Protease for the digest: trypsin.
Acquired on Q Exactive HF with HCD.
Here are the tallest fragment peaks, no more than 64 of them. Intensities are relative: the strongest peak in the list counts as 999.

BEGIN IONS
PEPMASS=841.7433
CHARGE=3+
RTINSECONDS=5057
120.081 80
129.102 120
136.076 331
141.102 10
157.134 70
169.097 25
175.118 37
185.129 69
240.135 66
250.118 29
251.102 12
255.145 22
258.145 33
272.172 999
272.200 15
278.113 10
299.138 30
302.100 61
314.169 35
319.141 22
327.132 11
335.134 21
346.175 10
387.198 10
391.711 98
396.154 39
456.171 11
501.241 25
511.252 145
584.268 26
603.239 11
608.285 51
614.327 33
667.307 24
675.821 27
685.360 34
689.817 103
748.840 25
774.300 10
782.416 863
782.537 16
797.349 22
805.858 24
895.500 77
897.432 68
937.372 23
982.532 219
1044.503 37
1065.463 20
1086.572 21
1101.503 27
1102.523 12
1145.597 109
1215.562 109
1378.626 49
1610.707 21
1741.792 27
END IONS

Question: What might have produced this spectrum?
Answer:
1) ALEKPDGGEFGNYYSLPALNDPR [99%]

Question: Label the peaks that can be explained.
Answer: {"272.17": "y2", "782.42": "y7", "136.08": "imm(Y)", "982.53": "y9", "511.25": "internal PALND", "1145.60": "y10", "1215.56": "b12", "689.82": "b13^2", "391.71": "y7^2", "120.08": "imm(F)", "895.50": "y8", "157.13": "a2", "185.13": "b2", "897.43": "b9", "240.14": "internal EK-H2O", "608.29": "b12^2", "1378.63": "b13", "175.12": "y1", "1044.50": "b10", "314.17": "b3", "685.36": "y6", "614.33": "y5", "258.15": "internal EK", "299.14": "internal YY-CO", "250.12": "internal NY-CO", "1741.79": "b16", "169.10": "internal PA", "501.24": "y4", "805.86": "b15-H2O^2", "319.14": "internal FGN", "255.15": "y2-NH3", "335.13": "internal GNY", "1610.71": "b15-H2O", "251.10": "internal YS", "456.17": "internal PDGGE", "603.24": "internal PDGGEF", "327.13": "internal YY", "278.11": "internal NY", "141.10": "internal PA-CO", "387.20": "y3"}